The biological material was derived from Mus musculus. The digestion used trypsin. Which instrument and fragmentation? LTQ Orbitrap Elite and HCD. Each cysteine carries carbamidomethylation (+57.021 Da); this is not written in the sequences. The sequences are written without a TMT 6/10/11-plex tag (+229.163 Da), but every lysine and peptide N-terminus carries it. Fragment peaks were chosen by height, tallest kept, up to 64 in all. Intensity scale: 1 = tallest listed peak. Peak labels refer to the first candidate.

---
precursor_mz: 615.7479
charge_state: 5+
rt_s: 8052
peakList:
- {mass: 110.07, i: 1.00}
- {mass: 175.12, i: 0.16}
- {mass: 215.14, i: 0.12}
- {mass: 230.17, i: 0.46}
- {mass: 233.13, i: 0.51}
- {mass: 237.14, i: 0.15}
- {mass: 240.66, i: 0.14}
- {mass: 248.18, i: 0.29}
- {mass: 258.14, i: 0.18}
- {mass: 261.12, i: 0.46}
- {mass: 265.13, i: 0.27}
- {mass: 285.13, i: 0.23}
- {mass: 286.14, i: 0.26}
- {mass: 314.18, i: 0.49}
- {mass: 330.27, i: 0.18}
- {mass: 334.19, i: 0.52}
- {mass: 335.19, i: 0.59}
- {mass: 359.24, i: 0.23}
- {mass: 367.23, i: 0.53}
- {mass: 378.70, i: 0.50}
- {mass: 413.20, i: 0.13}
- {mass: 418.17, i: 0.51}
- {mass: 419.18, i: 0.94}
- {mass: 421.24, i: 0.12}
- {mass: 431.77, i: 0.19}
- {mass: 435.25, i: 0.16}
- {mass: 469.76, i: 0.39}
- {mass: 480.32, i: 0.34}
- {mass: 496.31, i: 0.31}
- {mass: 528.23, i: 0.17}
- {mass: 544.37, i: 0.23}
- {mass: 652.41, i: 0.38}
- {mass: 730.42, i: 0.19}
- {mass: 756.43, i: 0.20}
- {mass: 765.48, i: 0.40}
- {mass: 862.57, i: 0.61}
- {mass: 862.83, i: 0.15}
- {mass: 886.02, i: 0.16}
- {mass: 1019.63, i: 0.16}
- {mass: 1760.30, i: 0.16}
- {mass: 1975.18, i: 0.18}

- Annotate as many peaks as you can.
  175.12 y1, 359.24 y3, 496.31 y4, 652.41 y6, 765.48 y7, 431.77 y8^2, 367.23 b1, 480.32 b2, 240.66 b2^2, 314.18 b3^2, 378.70 b4^2, 435.25 b5^2, 469.76 b6-H2O^2, 110.07 imm(H), 230.17 intact tag

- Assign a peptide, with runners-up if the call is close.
  HLM[Oxidation]ELSALDKQEELTPLGVHLAR (99%)

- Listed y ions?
  y1, y3, y4, y6, y7 and y8.